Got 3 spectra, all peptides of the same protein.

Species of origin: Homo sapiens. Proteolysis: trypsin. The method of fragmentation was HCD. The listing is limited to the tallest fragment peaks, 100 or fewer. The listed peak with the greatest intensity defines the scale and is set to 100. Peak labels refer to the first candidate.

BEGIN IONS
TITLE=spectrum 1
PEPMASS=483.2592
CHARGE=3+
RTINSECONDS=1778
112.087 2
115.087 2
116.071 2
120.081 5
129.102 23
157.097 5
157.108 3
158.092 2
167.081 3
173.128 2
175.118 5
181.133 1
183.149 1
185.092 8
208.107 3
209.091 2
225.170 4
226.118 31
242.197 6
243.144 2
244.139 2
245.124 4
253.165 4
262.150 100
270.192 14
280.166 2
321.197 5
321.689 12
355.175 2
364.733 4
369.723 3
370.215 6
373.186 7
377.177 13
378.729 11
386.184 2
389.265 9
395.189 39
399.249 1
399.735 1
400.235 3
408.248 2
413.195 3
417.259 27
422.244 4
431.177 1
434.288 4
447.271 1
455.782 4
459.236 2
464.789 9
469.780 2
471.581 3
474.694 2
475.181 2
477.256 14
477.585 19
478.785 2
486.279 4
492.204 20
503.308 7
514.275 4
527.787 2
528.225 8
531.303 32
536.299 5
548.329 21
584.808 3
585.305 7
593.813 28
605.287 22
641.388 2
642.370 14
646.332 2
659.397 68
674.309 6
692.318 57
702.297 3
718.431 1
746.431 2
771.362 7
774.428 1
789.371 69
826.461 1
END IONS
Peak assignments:
mz,ion
175.118,y1
262.150,y2
377.177,y3
492.204,y4
605.287,y5
692.318,y6
789.371,y7
395.189,y7^2+
459.236,y8^2+
646.332,y11^2+
270.192,b2
417.259,b3
531.303,b4
659.397,b5
378.729,b6^2+
422.244,b7^2+
478.785,b8^2+
536.299,b9^2+
593.813,b10^2+
157.108,y1-18
158.092,y1-17
244.139,y2-18
245.124,y2-17
475.181,y4-17
674.309,y6-18
771.362,y7-18
386.184,y7-18^2+
253.165,b2-17
399.249,b3-18
400.235,b3-17
514.275,b4-17
641.388,b5-18
642.370,b5-17
321.197,b5-18^2+
321.689,b5-17^2+
369.723,b6-18^2+
370.215,b6-17^2+
826.461,b7-17
469.780,b8-18^2+
527.787,b9-17^2+
584.808,b10-18^2+
585.305,b10-17^2+
242.197,a2
389.265,a3
503.308,a4
477.256,precursor-18^3+
477.585,precursor-17^3+
157.097,int. PS-28
167.081,int. PS-18
185.092,int. PS
243.144,int. NK
431.177,int. SIDD
528.225,int. PSIDD
112.087,imm. R-17
120.081,imm. F
Best candidate: RLFNKPSIDDSR, probability 0.99

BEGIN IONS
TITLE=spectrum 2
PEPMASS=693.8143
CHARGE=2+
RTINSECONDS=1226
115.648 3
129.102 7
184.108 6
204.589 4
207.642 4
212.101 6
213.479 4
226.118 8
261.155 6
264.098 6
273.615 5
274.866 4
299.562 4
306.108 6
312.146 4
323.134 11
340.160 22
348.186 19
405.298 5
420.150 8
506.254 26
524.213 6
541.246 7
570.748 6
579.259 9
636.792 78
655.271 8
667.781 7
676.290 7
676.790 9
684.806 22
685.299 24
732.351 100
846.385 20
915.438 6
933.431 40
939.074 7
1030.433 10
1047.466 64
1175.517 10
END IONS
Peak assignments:
mz,ion
261.155,y2
348.186,y3
506.254,y5
732.351,y7
846.385,y8
933.431,y9
1047.466,y10
1175.517,y11
636.792,y12^2+
212.101,b2
340.160,b3
655.271,b6
129.102,y1-18
1030.433,y10-17
579.259,y11-18^2+
323.134,b3-17
524.213,b5-17
184.108,a2
684.806,precursor-18^2+
685.299,precursor-17^2+
226.118,int. PQ
Best candidate: NPQNSNPEGTSNK, probability 0.99

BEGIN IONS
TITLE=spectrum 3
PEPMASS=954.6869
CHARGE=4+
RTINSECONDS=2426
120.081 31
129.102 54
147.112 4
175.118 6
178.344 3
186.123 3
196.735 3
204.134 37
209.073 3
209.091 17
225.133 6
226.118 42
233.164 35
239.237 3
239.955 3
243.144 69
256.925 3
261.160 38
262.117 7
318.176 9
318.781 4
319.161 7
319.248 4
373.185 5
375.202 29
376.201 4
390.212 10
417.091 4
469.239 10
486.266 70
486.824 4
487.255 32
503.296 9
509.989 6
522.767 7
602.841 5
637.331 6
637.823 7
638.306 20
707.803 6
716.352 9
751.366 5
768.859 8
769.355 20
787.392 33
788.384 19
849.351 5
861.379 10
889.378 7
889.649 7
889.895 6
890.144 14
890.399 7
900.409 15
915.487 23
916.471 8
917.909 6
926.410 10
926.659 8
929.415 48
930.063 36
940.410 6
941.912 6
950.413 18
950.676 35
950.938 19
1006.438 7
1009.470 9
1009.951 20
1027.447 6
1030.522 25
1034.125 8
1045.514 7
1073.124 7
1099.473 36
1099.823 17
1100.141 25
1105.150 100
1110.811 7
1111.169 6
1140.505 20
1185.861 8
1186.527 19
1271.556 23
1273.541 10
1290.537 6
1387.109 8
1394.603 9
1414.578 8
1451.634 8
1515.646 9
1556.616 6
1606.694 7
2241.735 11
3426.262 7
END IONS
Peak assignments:
mz,ion
147.112,y1
204.134,y2
318.176,y3
486.266,y5
716.352,y7
787.392,y8
522.767,y10^2+
637.823,y12^2+
768.859,y14^2+
900.409,y24^3+
929.415,y25^3+
1105.150,y30^3+
1185.861,y32^3+
889.649,y32^4+
926.410,y33^4+
261.160,b2
375.202,b3
503.296,b4
915.487,b8
1030.522,b9
637.331,b11^2+
751.366,b13^2+
1009.470,b18^2+
1140.505,b20^2+
1271.556,b22^2+
1034.125,b27^3+
1110.811,b29^3+
129.102,y1-18
186.123,y2-18
469.239,y5-17
243.144,b2-18
233.164,a2
262.117,int. FN
390.212,int. FNK
120.081,imm. F
889.895,y32^4+ M+1
890.144,y32^4+ M+2
890.399,y32^4+ M+3
926.659,y33^4+ M+1
Best candidate: LFNKPSIDDSRPMSANEDFDFDTEEKATEPANGK, probability 0.99

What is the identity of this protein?
Putative ankyrin repeat domain-containing protein 26-like protein (ANKRD26P1, Q6NSI1).

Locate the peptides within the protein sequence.
NPQNSNPEGTSNK (231-243), RLFNKPSIDDSR (266-277), LFNKPSIDDSRPMSANEDFDFDTEEKATEPANGK (267-300).

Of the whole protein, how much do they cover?
48 of the 321 residues, or 15%.